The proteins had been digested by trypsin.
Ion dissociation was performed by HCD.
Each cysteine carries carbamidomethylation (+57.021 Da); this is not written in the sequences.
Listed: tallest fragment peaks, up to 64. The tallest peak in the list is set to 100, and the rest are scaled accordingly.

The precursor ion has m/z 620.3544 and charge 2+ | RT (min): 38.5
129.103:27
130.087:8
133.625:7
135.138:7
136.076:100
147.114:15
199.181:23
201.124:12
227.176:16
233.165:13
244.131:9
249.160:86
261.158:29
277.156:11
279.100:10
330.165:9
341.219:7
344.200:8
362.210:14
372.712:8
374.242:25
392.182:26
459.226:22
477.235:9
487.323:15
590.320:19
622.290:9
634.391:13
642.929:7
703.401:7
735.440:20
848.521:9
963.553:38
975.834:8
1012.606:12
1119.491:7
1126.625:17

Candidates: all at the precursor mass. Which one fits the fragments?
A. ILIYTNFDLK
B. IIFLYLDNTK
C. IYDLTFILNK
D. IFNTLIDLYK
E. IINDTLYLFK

The answer is C, IYDLTFILNK.

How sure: almost certain
Matched peaks: y1-18 129.103 | y1-17 130.087 | immonium Y 136.076 | y1 147.114 | internal IL-28 199.181 | internal IL 227.176 | y2-17 244.131 | a2 249.160 | y2 261.158 | b2 277.156 | internal YD 279.100 | internal DLT 330.165 | internal ILN 341.219 | internal LTF-18 344.200 | internal LTF 362.210 | y3 374.242 | b3 392.182 | internal DLTF 477.235 | y4 487.323 | y5 634.391 | y6 735.440 | y7 848.521 | y8 963.553 | y9 1126.625